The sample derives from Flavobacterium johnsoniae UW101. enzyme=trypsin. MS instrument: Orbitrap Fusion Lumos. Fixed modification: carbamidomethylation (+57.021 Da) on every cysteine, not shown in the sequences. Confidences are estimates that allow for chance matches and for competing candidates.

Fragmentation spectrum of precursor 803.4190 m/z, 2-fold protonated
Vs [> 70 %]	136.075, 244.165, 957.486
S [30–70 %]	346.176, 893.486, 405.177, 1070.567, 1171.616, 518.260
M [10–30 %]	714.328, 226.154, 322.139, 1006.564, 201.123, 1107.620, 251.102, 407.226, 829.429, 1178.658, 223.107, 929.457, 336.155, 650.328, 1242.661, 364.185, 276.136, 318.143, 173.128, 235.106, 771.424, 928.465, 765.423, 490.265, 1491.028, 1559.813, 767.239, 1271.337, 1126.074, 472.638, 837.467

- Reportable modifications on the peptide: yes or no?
  Yes, this peptide has oxidation on M10.

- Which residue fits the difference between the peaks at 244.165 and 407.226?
  The gap amounts to 163.061; the matching residue is tyrosine (Y) at residue mass 163.063.

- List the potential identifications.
  - ISYATLGAFM(ox)KYPK (very high)

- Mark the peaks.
  y2 +PK = 244.165 | y3 +Y = 407.226 | y6 +FM(ox)K = 829.429 | y8 +GA = 957.486 | y9 +L = 1070.567 | y10 +T = 1171.616 | y11 +A = 1242.661 | b2 +IS = 201.123 | b3 +Y = 364.185 | y2-H2O = 226.154 | y6-CH4SO = 765.423 | y8-CH4SO = 893.486 | y9-CH4SO = 1006.564 | y10-CH4SO = 1107.620 | y11-CH4SO = 1178.658 | b3-H2O = 346.176 | b5-H2O = 518.260 | a2 = 173.128 | p-CH4SO^2 = 771.424 | int SY-CO = 223.107 | int YA = 235.106 | int SY = 251.102 | int M(ox)K = 276.136 | int YAT-H2O = 318.143 | int SYA = 322.139 | int YAT = 336.155 | imm. Y = 136.075

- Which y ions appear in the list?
  y2, y3, y6, y8, y9, y10 and y11.